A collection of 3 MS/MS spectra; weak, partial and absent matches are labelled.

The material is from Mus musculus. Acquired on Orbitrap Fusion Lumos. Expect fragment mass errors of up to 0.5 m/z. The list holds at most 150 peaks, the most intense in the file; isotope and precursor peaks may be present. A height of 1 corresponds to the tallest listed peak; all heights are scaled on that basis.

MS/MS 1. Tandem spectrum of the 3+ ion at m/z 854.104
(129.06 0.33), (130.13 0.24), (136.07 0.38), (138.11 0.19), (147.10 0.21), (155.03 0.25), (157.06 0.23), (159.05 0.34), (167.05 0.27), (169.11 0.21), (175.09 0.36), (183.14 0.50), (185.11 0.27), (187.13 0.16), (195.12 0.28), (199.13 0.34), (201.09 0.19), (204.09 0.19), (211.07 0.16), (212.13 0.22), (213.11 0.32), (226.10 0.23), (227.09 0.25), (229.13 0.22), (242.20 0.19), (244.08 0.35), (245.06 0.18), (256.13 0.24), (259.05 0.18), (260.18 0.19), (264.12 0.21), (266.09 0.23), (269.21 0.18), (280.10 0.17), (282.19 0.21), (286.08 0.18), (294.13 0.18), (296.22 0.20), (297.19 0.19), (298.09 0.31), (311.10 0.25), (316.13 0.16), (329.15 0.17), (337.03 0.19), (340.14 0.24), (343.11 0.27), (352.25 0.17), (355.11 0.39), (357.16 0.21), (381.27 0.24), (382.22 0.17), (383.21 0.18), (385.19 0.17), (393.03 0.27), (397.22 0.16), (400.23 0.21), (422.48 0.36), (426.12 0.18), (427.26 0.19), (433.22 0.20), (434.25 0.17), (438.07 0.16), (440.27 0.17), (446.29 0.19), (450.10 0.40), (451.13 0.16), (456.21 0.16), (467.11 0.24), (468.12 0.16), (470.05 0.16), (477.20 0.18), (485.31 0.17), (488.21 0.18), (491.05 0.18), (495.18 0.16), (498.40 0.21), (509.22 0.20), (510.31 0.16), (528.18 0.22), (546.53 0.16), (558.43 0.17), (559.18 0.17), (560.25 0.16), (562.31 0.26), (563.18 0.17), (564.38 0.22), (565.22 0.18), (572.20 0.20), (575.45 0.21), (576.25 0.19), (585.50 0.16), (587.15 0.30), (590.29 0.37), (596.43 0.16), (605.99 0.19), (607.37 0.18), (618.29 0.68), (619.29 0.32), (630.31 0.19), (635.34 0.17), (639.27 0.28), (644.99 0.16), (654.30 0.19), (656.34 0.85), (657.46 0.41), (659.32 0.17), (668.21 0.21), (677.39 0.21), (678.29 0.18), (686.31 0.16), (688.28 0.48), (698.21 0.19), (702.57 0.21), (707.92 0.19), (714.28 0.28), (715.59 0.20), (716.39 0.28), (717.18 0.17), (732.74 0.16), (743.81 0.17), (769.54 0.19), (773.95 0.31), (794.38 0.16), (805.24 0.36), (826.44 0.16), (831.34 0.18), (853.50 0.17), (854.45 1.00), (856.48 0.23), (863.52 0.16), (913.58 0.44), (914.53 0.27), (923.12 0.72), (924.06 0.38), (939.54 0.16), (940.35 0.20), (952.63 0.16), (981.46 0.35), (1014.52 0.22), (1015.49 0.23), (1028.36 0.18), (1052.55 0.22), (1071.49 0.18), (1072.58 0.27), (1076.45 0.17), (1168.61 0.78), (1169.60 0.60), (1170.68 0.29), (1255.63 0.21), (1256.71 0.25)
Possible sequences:
1) APSPPWPPQGPLS(+79.97)PGTGSLPLSIAR (0.95)
Intensity explained: 21% | Order not shown by the fragments: A1-P2, W6-G10, P11-S13, P20-L21, S22-A24
Ions assigned: {"175.09": "y1+", "446.29": "y4+", "656.34": "y6+", "769.54": "y7+", "856.48": "y8+", "913.58": "y9+", "1014.52": "y10+", "1071.49": "y11+", "1168.61": "y12+", "169.11": "b2+", "256.13": "b3+", "450.10": "b5+", "1015.49": "b10+", "157.06": "y1-H2O+", "229.13": "y2-NH3+", "618.29": "b6-H2O+", "1052.55": "b22-H3PO4++", "159.05": "imm(W)", "451.13": "b5+ isotope", "619.29": "b6-H2O+ isotope", "657.46": "y6+ isotope", "1169.60": "y12+ isotope"}

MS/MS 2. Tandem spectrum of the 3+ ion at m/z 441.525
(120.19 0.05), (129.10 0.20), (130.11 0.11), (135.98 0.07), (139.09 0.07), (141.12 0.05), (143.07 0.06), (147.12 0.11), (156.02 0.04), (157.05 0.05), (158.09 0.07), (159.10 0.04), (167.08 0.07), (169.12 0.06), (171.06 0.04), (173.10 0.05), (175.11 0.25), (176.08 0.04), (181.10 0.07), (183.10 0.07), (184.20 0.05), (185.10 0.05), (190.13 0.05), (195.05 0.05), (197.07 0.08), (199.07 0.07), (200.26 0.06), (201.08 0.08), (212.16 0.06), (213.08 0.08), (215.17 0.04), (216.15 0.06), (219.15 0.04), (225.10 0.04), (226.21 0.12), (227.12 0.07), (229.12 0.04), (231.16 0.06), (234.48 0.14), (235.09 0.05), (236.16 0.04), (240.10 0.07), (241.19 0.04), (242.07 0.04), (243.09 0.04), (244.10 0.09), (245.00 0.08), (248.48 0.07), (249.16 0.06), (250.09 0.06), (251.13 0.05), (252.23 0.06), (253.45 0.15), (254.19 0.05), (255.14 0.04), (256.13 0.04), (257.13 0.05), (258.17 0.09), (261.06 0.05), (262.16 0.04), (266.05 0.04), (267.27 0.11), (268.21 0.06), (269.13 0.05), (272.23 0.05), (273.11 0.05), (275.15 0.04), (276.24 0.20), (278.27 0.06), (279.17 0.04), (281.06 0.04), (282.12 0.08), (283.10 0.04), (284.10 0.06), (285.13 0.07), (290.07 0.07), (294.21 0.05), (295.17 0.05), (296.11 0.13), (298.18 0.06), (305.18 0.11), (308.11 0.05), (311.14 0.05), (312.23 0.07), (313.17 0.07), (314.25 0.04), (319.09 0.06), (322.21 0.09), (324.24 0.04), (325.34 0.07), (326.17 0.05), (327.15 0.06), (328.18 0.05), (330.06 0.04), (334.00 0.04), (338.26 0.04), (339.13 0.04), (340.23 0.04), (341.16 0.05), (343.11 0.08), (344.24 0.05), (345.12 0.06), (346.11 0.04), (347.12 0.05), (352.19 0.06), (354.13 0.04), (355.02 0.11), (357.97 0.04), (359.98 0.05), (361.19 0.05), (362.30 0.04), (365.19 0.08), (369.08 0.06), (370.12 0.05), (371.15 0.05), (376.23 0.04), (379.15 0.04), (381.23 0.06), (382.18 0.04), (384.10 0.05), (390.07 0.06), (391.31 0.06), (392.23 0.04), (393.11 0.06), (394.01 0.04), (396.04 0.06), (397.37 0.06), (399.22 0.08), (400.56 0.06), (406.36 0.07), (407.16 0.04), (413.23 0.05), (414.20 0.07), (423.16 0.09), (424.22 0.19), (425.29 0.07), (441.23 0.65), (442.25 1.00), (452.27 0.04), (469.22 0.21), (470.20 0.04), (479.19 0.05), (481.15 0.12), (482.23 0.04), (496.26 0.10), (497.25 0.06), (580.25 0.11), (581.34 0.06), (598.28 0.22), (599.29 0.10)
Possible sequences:
1) SKNS(+79.97)PMEFFR (0.85)
2) S(+79.97)KNSPMEFFR (0.15)
The doubt is over which residue is modified.
Intensity explained: 8% | Order not shown by the fragments: S1-K2, N3-M6
Ions assigned (top candidate): {"175.11": "y1+", "322.21": "y2+", "469.22": "y3+", "598.28": "y4+", "216.15": "b2+", "470.20": "y3+ isotope", "599.29": "y4+ isotope"}

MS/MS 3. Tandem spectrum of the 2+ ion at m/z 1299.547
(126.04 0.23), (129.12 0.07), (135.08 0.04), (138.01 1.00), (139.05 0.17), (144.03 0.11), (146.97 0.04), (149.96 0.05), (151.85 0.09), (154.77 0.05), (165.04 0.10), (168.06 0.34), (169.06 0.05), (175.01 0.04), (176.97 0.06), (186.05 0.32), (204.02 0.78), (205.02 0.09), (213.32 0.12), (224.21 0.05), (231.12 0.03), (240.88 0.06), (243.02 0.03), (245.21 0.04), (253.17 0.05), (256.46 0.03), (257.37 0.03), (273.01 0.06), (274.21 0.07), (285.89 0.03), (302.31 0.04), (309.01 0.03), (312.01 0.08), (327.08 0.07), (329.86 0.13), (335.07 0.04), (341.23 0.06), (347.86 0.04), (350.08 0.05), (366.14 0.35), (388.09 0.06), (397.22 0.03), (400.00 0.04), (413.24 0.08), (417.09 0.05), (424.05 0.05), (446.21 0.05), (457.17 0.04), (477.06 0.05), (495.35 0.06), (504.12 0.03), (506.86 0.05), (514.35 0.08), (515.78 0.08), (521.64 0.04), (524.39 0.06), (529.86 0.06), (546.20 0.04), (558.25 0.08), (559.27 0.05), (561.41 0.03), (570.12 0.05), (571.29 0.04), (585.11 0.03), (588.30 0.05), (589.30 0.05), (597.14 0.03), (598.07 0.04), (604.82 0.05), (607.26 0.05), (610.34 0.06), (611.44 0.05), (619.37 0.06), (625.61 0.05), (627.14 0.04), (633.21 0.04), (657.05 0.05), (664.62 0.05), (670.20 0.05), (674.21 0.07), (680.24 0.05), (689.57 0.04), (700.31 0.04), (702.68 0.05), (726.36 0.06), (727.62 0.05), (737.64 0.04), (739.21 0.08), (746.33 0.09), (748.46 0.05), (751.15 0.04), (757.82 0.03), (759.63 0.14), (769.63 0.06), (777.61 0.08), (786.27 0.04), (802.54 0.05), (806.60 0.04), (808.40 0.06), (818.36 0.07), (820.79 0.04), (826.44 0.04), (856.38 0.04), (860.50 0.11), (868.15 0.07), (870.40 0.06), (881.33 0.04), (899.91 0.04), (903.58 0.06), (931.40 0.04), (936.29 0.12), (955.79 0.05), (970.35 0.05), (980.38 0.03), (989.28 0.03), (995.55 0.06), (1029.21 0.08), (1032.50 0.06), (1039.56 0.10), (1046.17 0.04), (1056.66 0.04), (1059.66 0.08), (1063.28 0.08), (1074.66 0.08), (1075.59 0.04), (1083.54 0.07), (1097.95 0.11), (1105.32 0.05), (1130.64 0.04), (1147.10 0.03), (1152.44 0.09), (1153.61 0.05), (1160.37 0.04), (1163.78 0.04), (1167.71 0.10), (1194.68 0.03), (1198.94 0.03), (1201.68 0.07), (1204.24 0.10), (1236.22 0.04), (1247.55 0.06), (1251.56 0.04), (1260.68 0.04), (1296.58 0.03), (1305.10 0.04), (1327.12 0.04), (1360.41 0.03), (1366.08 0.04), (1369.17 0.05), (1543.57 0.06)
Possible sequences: no reliable match